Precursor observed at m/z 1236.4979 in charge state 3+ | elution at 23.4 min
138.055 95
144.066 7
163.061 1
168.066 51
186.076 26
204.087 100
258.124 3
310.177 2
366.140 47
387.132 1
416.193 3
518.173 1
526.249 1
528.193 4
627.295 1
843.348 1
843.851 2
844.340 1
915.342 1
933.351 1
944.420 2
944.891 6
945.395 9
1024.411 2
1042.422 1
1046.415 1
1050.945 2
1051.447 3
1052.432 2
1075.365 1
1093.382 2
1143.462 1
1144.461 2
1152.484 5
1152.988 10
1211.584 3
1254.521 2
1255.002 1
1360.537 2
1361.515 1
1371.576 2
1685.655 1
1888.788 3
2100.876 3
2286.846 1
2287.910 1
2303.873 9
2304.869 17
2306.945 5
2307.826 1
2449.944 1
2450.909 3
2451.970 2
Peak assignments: 310.18 (y2 +YK), 526.25 (y4 +SE), 627.30 (y5 +T), 843.35 (y14^2), 258.12 (b2 +AW), 416.19 (b4 +GT), 933.35 (b8), 1093.38 (b9 +C(cam)), 1360.54 (b12 +PAV), 915.34 (b8-H2O), 1075.37 (b9-H2O), 138.06 (ox HexNAc fragment), 144.07 (ox HexNAc fragment), 168.07 (ox HexNAc-2H2O), 186.08 (ox HexNAc-H2O), 204.09 (ox HexNAc), 366.14 (ox HexHexNAc), 528.19 (ox Hex2HexNAc), 1050.95 (Y0^2), 1152.48 (Y1^2), 2100.88 (Y0), 387.13 (int(PC(cam)E)), 518.17 (int(PC(cam)EM)), 843.85 (y14^2 isotope), 1051.45 (Y0^2 isotope), 1152.99 (Y1^2 isotope)
Candidates, best first: {"AWGTPC(cam)EMC(cam)PAVNTSEYK carrying about 1607 Da of N-glycan of unsettled composition": "good"}

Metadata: This one is from Homo sapiens. Sample conditions: strain: HEK293T; material: recombinant protein purified from conditioned medium; genotype: wild type; protein: FBN1 C-terminal fragment. The proteins were cleaved with trypsin. MS/MS on Q Exactive, fragmentation by HCD.